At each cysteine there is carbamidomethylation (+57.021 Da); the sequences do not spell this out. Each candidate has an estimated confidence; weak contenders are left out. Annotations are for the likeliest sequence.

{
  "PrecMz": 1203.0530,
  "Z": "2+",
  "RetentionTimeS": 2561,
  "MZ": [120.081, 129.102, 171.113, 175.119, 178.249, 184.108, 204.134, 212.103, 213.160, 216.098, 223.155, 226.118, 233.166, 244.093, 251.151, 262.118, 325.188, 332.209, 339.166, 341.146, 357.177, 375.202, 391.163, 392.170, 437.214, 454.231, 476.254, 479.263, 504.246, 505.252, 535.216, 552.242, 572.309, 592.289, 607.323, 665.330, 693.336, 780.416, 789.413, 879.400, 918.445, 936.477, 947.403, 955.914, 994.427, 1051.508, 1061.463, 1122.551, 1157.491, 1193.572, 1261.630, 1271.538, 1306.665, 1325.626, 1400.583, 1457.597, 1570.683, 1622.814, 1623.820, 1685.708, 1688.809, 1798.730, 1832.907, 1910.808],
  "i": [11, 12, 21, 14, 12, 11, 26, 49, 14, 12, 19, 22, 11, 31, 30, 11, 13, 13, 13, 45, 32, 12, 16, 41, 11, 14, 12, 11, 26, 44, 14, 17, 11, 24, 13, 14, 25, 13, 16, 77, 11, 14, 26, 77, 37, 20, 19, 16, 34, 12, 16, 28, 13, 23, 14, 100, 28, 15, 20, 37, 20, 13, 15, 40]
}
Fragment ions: 171.113 b2, 175.119 y1, 184.108 int. PN-CO, 212.103 int. PN, 213.160 int. VL, 216.098 int. QD-CO, 226.118 int. PQ, 244.093 int. QD, 325.188 int. LPN, 341.146 int. PQD, 357.177 int. QDL, 392.170 y3, 437.214 int. PNPQ, 454.231 int. PQDL, 505.252 y4, 552.242 int. PNPQD, 592.289 y5, 665.330 int. PNPQDL, 693.336 y6, 879.400 y8, 947.403 y17-NH3 2+, 955.914 y17 2+, 994.427 y9, 1061.463 y19 2+, 1157.491 y10, 1271.538 y11, 1400.583 y12, 1457.597 y13, 1570.683 y14, 1685.708 y15, 1910.808 y17
Assignment: AVLPNPQDLGENYDGETSIGCR, 99%
Modified residues: only the fixed ones
Formula: C100H157N29O38S
Mass error: -2.1 ppm
Cleavages seen: 16 of 21
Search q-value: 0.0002
Observed mass: 2404.091 Da

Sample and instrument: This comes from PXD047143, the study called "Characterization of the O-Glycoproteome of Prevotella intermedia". Organism: Prevotella intermedia ATCC 25611 = DSM 20706. The sample: strain: ATCC 25611. Digestion of the proteins employed trypsin. Run on Orbitrap Fusion Lumos.